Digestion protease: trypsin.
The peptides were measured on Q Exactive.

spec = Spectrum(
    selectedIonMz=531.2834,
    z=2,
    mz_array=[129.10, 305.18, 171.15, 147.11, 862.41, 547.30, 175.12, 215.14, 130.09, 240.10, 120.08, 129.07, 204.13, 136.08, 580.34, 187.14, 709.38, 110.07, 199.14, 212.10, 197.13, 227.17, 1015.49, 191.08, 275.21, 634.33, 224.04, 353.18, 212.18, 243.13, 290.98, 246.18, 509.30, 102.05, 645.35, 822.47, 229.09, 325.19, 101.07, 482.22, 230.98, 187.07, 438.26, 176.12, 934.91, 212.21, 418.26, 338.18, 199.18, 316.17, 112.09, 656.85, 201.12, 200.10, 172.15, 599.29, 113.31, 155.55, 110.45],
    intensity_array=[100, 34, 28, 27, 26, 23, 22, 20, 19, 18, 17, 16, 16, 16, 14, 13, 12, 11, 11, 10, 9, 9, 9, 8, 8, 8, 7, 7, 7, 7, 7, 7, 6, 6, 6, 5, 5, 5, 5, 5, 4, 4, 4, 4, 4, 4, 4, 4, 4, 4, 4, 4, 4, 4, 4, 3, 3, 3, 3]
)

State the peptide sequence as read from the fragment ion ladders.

For precursor m/z 531.2834 and charge 2+: neutral mass 1060.552 Da.

y series, read from the C-terminus, beginning at water plus a proton (19.018):
y1 147.11: +128.09 = K
y2 275.21: +128.10 = K
y3 438.26: +163.05 = Y
y4 509.30: +71.04 = A
y5 580.34: +71.04 = A
y6 709.38: +129.04 = E
y7 822.47: +113.09 = L/I
Step from the final y ion to the whole peptide (MH+): 239.09 = an open gap

b ions read from the N-terminal end; the starting point is a proton (1.007):
b 240.10: +239.09 = an open gap
b 353.18: +113.08 = L/I
b 482.22: +129.04 = E

Result: <239.09>LEAAYKK, incomplete where a mass is shown. Mass does not tell L from I, so L stands for either.

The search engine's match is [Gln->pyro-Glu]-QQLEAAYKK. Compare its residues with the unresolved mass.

239.09 = [Gln->pyro-Glu]-QQ (calculated 239.091)
The whole peptide comes to 1060.555 Da, against 1060.552 measured.

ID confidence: very high
Labelled peaks:
immonium Q 101.07
immonium E 102.05
y(1)-H2O 129.10
y(1)-NH3 130.09
immonium Y 136.08
y(1) 147.11
a(2) 212.10
b(2) 240.10
y(2) 275.21
a(3) 325.19
b(3) 353.18
y(3) 438.26
b(4) 482.22
y(4) 509.30
y(5) 580.34
y(6) 709.38
y(7) 822.47